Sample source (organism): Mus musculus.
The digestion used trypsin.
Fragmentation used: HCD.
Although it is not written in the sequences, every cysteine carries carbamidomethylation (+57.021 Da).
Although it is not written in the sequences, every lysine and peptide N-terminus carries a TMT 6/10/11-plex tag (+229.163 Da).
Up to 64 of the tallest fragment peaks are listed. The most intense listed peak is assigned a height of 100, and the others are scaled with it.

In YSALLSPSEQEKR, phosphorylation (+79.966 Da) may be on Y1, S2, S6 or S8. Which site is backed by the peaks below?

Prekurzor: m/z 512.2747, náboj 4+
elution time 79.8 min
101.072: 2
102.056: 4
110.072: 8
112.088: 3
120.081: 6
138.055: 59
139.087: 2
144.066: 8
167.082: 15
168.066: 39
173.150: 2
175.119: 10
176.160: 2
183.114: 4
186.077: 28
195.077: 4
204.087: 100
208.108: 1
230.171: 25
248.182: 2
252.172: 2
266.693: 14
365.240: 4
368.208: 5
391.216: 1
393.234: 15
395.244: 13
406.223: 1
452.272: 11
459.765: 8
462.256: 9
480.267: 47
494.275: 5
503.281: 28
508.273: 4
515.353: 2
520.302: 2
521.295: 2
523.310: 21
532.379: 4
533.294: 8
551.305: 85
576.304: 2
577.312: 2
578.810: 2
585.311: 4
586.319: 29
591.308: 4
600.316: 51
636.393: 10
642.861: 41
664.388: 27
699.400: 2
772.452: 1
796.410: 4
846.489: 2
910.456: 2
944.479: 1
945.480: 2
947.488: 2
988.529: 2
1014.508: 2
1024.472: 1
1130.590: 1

YSALLS[Phospho]PSEQEKR, modified at S6. S6, not S8, is consistent with y7^3+ at 368.208, y6^2+ at 503.281 and b6 at 944.479. There is a fit between b2 at 480.267, b3 at 551.305 and b4 at 664.388 and S6, and none between b2 at 480.267, b3 at 551.305 and b4 at 664.388 and S2. When tested against b2 at 480.267, b3 at 551.305 and b4 at 664.388, the placement at S6 holds and the placement at Y1 does not.

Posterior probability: 98%
Ions assigned:
551.305,b3
480.267,b2
642.861,y9-H3PO4^2+
586.319,y8-H3PO4^2+
503.281,y6^2+
664.388,b4
230.171,intact tag
523.310,a3
393.234,b1
266.693,y2^2+
395.244,y4^2+
452.272,a2
636.393,a4
175.119,y1
462.256,b2-H2O
533.294,b3-H2O
459.765,y5^2+
368.208,y7^3+
494.275,y6-H2O^2+
365.240,a1
532.379,y2
102.056,immonium E
112.088,immonium R-NH3
515.353,y2-NH3
699.400,y10-H3PO4^2+
988.529,y6-NH3
846.489,b6-H3PO4
101.072,immonium Q
772.452,y4-NH3
944.479,b6